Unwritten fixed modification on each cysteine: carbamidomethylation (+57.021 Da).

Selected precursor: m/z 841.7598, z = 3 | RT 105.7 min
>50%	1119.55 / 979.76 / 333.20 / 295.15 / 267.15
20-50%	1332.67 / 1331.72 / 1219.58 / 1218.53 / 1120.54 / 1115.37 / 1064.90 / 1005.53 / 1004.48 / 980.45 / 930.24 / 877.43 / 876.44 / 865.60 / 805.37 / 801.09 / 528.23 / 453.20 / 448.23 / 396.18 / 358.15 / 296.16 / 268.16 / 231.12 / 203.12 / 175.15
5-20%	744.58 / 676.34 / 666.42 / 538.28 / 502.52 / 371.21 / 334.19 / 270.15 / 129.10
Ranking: {"M(ox)FTGIVEELGVLVDKAELDDSAR": "99%"}
Mods: oxidation on M1; Molecular formula: C109H179N27O39S; Precursor mass error: +0.1 ppm; Bonds covered: 18 of 22; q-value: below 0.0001; From protein: Riboflavin synthase (ribE, A0QWU9); Protein positions: 1-23; Taxon: Mycolicibacterium smegmatis; Neutral mass: 2522.258 Da
Assigned peaks: 175.15 (y1), 267.15 (a2), 295.15 (b2), 333.20 (y3), 396.18 (b3), 448.23 (y4), 453.20 (b4), 538.28 (a5), 666.42 (y12^2+), 676.34 (y6), 744.58 (y14^2+), 801.09 (y15^2+), 805.37 (y7), 865.60 (y16^2+), 876.44 (y8), 877.43 (y8 isotope), 930.24 (y17^2+), 979.76 (y18^2+), 1004.48 (y9), 1005.53 (y9 isotope), 1064.90 (y20^2+), 1115.37 (y21^2+), 1119.55 (y10), 1120.54 (y10 isotope), 1218.53 (y11), 1219.58 (y11 isotope), 1331.72 (y12), 1332.67 (y12 isotope)

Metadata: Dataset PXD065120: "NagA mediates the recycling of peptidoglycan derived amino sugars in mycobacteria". Source organism: Mycolicibacterium smegmatis. Sample details: material: whole cells; medium: Middlebrook 7H9; time: mid-exponential phase (OD600 0.8); genotype: nagA deletion mutant. Proteins were cut into peptides with trypsin. The experiment used Orbitrap Fusion as its mass spectrometer. Low-resolution MS/MS; allow 0.5 m/z on fragment masses.